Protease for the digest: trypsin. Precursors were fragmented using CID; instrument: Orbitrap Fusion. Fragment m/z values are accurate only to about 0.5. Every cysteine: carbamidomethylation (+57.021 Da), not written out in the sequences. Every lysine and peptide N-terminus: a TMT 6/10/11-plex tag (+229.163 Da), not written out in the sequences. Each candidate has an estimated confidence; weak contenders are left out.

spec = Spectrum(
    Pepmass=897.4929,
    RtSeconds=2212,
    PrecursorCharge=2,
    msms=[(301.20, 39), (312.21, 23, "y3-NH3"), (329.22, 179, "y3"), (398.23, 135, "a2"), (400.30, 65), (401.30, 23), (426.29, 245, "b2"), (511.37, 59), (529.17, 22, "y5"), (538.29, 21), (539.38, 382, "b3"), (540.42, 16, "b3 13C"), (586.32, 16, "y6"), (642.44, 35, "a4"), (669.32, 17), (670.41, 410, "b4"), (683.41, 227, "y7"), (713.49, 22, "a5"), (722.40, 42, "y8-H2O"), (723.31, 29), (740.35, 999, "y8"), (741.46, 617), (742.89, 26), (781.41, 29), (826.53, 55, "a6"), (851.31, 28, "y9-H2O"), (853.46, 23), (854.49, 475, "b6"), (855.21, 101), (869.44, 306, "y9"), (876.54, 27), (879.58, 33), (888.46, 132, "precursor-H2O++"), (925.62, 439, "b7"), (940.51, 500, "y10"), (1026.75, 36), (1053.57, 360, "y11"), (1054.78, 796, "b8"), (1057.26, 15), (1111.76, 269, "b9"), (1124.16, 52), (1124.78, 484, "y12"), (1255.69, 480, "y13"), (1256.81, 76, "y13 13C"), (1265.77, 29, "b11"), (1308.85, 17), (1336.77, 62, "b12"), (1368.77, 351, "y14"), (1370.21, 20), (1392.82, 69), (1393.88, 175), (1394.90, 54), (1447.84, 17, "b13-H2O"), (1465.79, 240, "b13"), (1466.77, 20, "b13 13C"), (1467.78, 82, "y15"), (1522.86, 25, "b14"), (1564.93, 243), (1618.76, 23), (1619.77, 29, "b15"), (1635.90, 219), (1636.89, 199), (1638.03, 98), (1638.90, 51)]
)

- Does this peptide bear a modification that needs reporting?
  No modification to report.

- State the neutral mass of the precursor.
  A neutral mass of 1792.971 Da follows from (m/z − 1.00728) × 2.

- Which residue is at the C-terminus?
  Residue: arginine (R).

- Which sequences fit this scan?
  PVLMALAEGPGAEGPR - 99%